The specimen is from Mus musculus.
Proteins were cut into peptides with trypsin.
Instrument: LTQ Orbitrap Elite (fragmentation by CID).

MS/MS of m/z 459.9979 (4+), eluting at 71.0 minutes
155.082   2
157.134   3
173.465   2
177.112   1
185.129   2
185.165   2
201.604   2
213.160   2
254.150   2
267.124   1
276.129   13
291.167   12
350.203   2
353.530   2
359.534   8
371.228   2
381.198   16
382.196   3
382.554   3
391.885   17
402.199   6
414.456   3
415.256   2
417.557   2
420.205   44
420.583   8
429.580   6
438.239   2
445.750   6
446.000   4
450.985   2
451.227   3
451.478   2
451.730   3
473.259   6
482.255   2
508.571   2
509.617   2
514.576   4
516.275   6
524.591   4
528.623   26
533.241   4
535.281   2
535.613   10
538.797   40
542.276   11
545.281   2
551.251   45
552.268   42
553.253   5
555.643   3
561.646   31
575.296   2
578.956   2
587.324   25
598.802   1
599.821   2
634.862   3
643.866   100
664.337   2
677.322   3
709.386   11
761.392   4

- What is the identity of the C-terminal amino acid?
  Lysine [K].

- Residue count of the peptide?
  It has 17 residues.

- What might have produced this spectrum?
  LVERGSPHSLPLMESGK (prob. 0.99)

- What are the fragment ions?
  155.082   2 none
157.134   3 none
173.465   2 none
177.112   1 none
185.129   2 none
185.165   2 a2
201.604   2 y4-18^2+
213.160   2 b2
254.150   2 none
267.124   1 y5-18^2+
276.129   13 y5^2+
291.167   12 y3
350.203   2 none
353.530   2 none
359.534   8 b10^3+
371.228   2 none
381.198   16 y7^2+
382.196   3 none
382.554   3 none
391.885   17 b11^3+
402.199   6 y4-18
414.456   3 none
415.256   2 none
417.557   2 none
420.205   44 y4
420.583   8 none
429.580   6 b12^3+
438.239   2 none
445.750   6 none
446.000   4 none
450.985   2 none
451.227   3 none
451.478   2 none
451.730   3 none
473.259   6 b13^3+
482.255   2 b9^2+
508.571   2 none
509.617   2 none
514.576   4 none
516.275   6 b14^3+
524.591   4 none
528.623   26 none
533.241   4 y5-18
535.281   2 none
535.613   10 none
538.797   40 b10^2+
542.276   11 y15^3+
545.281   2 b15^3+
551.251   45 y5
552.268   42 none
553.253   5 none
555.643   3 none
561.646   31 none
575.296   2 y16^3+
578.956   2 none
587.324   25 b11^2+
598.802   1 none
599.821   2 none
634.862   3 b12-18^2+
643.866   100 b12^2+
664.337   2 y6
677.322   3 none
709.386   11 b13^2+
761.392   4 y7

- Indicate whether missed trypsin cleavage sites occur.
  1, after R4.